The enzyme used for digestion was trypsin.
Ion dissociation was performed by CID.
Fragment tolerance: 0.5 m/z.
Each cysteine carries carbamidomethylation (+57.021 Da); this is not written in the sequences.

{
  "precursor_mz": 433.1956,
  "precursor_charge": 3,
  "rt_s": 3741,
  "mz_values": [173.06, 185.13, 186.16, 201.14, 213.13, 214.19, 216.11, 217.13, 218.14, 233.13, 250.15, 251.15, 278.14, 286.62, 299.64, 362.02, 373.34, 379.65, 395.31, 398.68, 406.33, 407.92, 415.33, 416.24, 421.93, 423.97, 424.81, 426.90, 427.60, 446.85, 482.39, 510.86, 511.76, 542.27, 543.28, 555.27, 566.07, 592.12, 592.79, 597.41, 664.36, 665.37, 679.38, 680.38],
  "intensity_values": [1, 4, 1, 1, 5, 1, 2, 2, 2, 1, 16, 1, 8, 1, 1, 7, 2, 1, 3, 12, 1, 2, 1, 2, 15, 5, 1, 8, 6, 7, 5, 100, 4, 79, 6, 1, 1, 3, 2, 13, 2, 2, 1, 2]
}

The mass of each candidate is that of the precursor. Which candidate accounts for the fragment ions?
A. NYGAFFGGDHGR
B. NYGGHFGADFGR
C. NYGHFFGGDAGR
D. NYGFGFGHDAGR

Select A (NYGAFFGGDHGR).

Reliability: 99%
Matched peaks: 185.13 -> y3^2+ | 250.15 -> a2 | 278.14 -> b2 | 373.34 -> y7^2+ | 398.68 -> b8-H2O^2+ | 446.85 -> y8^2+ | 482.39 -> y9^2+ | 510.86 -> y10^2+